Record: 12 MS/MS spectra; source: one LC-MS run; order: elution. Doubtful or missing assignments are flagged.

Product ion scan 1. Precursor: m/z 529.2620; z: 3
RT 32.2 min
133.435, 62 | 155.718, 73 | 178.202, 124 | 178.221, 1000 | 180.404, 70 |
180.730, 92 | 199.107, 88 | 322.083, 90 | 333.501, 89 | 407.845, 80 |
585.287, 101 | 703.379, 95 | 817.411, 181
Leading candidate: KTPEEPSPK(gg)DSEK
Confidence: 55%
Next best: KTPEEPSPKDSEK(gg) (confidence 5%)
Neutral mass: 1584.764 Da
Identified fragments, assuming the first:
| m/z | ion |
|---|---|
| 817.411 | y6 |
| 585.287 | b5 |

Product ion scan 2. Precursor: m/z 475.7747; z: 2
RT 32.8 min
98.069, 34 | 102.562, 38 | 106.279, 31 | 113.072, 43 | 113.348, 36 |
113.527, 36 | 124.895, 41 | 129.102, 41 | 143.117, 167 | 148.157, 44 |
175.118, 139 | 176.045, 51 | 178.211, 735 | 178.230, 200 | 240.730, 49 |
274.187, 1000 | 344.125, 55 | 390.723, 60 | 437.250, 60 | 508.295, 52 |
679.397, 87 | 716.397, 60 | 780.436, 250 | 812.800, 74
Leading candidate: TVK(gg)AYVR
Confidence: 98%
PTMs: a diglycine remnant of ubiquitin on K3
Matched intensity: 37%
Species: Homo sapiens
Neutral mass: 949.535 Da
Identified fragments:
| m/z | ion |
|---|---|
| 274.187 | y2 |
| 175.118 | y1 |
| 437.250 | y3 |
| 508.295 | y4 |

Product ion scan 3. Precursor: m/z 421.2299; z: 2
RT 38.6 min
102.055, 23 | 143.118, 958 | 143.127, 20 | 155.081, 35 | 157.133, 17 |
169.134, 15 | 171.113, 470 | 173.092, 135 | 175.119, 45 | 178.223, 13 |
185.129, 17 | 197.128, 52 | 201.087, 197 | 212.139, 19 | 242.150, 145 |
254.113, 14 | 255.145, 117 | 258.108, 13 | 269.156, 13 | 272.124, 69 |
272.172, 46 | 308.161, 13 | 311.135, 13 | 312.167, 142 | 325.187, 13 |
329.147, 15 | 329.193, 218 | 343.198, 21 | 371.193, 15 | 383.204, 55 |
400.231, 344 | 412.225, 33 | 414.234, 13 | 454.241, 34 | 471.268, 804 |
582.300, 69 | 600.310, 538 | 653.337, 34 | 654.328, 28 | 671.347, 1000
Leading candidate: GLAEAAGPR
Confidence: 99%
PTMs: none
Matched intensity: 96%
Species: Homo sapiens
Neutral mass: 840.445 Da
Identified fragments:
| m/z | ion |
|---|---|
| 671.347 | y7 |
| 143.118 | a2 |
| 471.268 | y5 |
| 600.310 | y6 |
| 171.113 | b2 |
| 400.231 | y4 |
| 329.193 | y3 |
| 201.087 | AE internal |
| 242.150 | b3 |
| 312.167 | y3-17 |
| 173.092 | AE-28 internal |
| 255.145 | y2-17 |
| 272.124 | AEA internal |
| 582.300 | y6-18 |
| 383.204 | y4-17 |
| 272.172 | y2 |
| 175.119 | y1 |
| 155.081 | GP internal |
| 653.337 | y7-18 |
| 454.241 | y5-17 |
| 412.225 | precursor-18^2 |
| 102.055 | immonium E |
| 343.198 | a4 |
| 157.133 | LA-28 internal |
| 185.129 | LA internal |
| 371.193 | b4 |
| 329.147 | EAAG internal |
| 254.113 | AEA-18 internal |

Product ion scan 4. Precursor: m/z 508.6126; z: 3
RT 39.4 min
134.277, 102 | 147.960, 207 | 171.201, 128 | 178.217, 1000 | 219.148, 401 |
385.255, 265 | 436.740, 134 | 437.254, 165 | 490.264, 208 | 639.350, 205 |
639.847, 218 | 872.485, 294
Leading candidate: FVYK(gg)HNVHPLR
Confidence: 90%
PTMs: a diglycine remnant of ubiquitin on K4
Matched intensity: 46%
Species: Homo sapiens
Neutral mass: 1522.816 Da
Identified fragments:
| m/z | ion |
|---|---|
| 219.148 | a2 |
| 872.485 | y7 |
| 385.255 | y3 |
| 639.847 | y9^2+i |
| 639.350 | y9^2 |
| 436.740 | y7^2 |

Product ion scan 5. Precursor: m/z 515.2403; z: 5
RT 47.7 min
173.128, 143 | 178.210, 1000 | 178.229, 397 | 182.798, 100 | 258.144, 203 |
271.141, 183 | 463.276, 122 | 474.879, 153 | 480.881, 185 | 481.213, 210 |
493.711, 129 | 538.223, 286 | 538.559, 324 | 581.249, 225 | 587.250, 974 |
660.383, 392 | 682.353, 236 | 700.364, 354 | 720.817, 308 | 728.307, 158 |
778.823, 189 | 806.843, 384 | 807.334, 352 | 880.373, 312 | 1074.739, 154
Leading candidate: LK(gg)EQSIFGDHRDEEEETHMK
Confidence: 60%
Neutral mass: 2571.165 Da
Identified fragments:
| m/z | ion |
|---|---|
| 587.250 | y14^3 |
| 806.843 | y13^2 |
| 700.364 | b5 |
| 538.559 | y13^3+i |
| 880.373 | y14^2 |
| 720.817 | y11^2 |
| 538.223 | y13^3 |
| 682.353 | b5-18 |
| 481.213 | y11^3+i |
| 480.881 | y11^3 |

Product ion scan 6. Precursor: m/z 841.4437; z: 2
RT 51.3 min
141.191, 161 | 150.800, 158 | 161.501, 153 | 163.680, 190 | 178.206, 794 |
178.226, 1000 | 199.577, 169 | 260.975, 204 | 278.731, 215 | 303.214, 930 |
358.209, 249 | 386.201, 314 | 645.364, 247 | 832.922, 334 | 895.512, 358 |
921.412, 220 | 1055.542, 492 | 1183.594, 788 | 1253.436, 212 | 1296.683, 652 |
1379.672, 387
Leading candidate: GGASIIQC(cam)HILNDKR
Confidence: 90%
PTMs: carbamidomethylation on C8
Matched intensity: 58%
Species: Homo sapiens
Neutral mass: 1680.873 Da
Identified fragments:
| m/z | ion |
|---|---|
| 303.214 | y2 |
| 1183.594 | y9 |
| 1296.683 | y10 |
| 1055.542 | y8 |
| 1379.672 | b13 |
| 895.512 | y7 |
| 832.922 | precursor-17^2 |
| 386.201 | b5 |
| 358.209 | a5 |
| 645.364 | y5 |

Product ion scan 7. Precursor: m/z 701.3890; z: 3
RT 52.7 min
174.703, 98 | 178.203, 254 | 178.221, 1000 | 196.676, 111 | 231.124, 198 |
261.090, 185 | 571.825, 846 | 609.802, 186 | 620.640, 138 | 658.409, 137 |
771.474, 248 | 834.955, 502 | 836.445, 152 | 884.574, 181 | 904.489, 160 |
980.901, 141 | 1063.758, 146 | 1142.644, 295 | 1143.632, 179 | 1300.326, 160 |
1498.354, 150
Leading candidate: KHPAPPPSNYEILVK(gg)AAR
Confidence: 60%
Neutral mass: 2101.145 Da
Identified fragments:
| m/z | ion |
|---|---|
| 834.955 | y14^2 |
| 771.474 | y6 |
| 609.802 | b11^2 |
| 884.574 | y7 |
| 658.409 | y5 |

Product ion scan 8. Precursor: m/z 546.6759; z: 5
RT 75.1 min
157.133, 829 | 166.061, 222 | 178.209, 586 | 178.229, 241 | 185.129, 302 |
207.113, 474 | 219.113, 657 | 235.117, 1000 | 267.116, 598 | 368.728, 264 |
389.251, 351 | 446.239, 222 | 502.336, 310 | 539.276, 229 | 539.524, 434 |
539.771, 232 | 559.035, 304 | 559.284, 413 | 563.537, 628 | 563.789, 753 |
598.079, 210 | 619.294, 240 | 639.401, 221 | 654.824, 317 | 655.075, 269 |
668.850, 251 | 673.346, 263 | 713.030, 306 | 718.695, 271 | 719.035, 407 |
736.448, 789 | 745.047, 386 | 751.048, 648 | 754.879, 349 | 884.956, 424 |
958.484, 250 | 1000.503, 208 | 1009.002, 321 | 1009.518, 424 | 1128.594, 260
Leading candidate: LAYMPHTFFIGDHANMFPHLK(gg)K
Confidence: 95%
PTMs: a diglycine remnant of ubiquitin on K21
Matched intensity: 42%
Species: Homo sapiens
Neutral mass: 2728.343 Da
Identified fragments:
| m/z | ion |
|---|---|
| 157.133 | a2 |
| 736.448 | y5 |
| 751.048 | y18^3 |
| 884.956 | y14^2 |
| 719.035 | y17^3+i |
| 389.251 | y2 |
| 754.879 | y12^2 |
| 1009.002 | y16^2 |
| 502.336 | y3 |
| 185.129 | b2 |
| 718.695 | y17^3 |
| 368.728 | y5^2 |
| 1128.594 | y8 |
| 668.850 | y10^2 |
| 958.484 | y15^2 |
| 446.239 | y10^3 |
| 639.401 | y4 |
| 1000.503 | y16-17^2 |

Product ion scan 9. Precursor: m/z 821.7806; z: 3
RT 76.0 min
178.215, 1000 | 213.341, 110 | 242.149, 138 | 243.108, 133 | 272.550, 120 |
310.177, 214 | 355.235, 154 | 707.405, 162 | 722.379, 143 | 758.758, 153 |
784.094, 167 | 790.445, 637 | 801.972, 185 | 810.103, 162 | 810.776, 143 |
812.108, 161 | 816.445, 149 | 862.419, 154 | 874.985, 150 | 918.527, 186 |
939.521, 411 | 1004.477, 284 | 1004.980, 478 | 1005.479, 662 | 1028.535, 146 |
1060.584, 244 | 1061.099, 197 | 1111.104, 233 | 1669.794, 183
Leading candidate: GNATK(gg)EFIESLQLKPGQVVYK
Confidence: 90%
PTMs: a diglycine remnant of ubiquitin on K5
Matched intensity: 35%
Species: Homo sapiens
Neutral mass: 2462.320 Da
Identified fragments:
| m/z | ion |
|---|---|
| 790.445 | y7 |
| 939.521 | y16^2 |
| 1060.584 | y17^2 |
| 1111.104 | y18^2 |
| 310.177 | y2 |
| 918.527 | y8 |
| 862.419 | b7 |
| 355.235 | LQL internal |
| 874.985 | y15^2 |
| 243.108 | b3 |

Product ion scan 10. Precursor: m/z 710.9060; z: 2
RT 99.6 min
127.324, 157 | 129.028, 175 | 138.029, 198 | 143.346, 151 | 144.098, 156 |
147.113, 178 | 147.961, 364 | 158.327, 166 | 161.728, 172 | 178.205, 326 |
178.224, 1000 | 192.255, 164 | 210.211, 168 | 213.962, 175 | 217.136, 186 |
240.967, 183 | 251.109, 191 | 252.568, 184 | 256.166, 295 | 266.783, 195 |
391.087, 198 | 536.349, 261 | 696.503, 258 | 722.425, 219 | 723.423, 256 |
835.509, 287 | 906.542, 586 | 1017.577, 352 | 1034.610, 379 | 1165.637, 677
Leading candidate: AAIMQALWLYIK
Confidence: 99%
PTMs: none
Matched intensity: 39%
Species: Homo sapiens
Neutral mass: 1419.797 Da
Identified fragments:
| m/z | ion |
|---|---|
| 1165.637 | y9 |
| 906.542 | y7 |
| 1034.610 | y8 |
| 1017.577 | y8-17 |
| 256.166 | b3 |
| 835.509 | y6 |
| 536.349 | y4 |
| 722.425 | y5 |
| 147.113 | y1 |

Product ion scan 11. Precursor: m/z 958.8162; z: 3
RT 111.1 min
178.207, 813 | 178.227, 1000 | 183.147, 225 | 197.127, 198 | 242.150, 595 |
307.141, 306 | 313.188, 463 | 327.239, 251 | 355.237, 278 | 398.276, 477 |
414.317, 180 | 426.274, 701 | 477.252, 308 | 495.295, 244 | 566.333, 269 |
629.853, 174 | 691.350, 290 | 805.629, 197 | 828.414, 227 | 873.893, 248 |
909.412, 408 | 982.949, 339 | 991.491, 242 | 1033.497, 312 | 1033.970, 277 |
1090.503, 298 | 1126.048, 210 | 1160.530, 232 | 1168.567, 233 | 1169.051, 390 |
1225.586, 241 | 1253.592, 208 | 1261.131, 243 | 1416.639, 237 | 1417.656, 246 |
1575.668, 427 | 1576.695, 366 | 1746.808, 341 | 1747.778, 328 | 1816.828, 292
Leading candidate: AGLLALSALTFAGLC(cam)YFNYHDVGIC(cam)K
Confidence: 90%
PTMs: carbamidomethylation on C15 and carbamidomethylation on C25
Matched intensity: 35%
Species: Homo sapiens
Neutral mass: 2873.427 Da
Identified fragments:
| m/z | ion |
|---|---|
| 426.274 | b5 |
| 242.150 | b3 |
| 398.276 | a5 |
| 1575.668 | y12 |
| 477.252 | y4 |
| 307.141 | y2 |
| 1816.828 | y15 |
| 691.350 | y6 |
| 355.237 | b4 |
| 327.239 | a4 |
| 991.491 | y8 |
| 1168.567 | y20^2 |
| 828.414 | y7 |

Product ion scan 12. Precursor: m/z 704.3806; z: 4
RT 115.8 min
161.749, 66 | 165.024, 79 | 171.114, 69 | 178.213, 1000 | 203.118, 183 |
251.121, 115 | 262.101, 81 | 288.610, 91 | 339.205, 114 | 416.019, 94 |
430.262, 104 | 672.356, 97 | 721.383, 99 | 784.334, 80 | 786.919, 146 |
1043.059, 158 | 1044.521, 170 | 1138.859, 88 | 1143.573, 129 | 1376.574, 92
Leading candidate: FMPAGLIAGASLLMVAKVGVSMFNRPH
Confidence: 60%
Neutral mass: 2813.493 Da
Identified fragments:
| m/z | ion |
|---|---|
| 1044.521 | y9 |
| 1043.059 | y20^2 |
| 786.919 | y14^2 |
| 1143.573 | y10 |
| 251.121 | a2 |
| 339.205 | PAGL internal |
| 721.383 | y13^2 |

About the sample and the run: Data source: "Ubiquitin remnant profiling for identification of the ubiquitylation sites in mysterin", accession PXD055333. organism=Homo sapiens. The study maps ubiquitylation sites in the ubiquitin ligase mysterin by ubiquitin remnant (K-ε-GG) profiling. HEK293T cells transiently expressed FLAG-tagged wild-type mysterin or its RING finger, RZ finger, ATPase, or combined mutants, or an empty mock control, each in duplicate. Peptides were generated by digestion with trypsin. Setup: Orbitrap Fusion Lumos, HCD.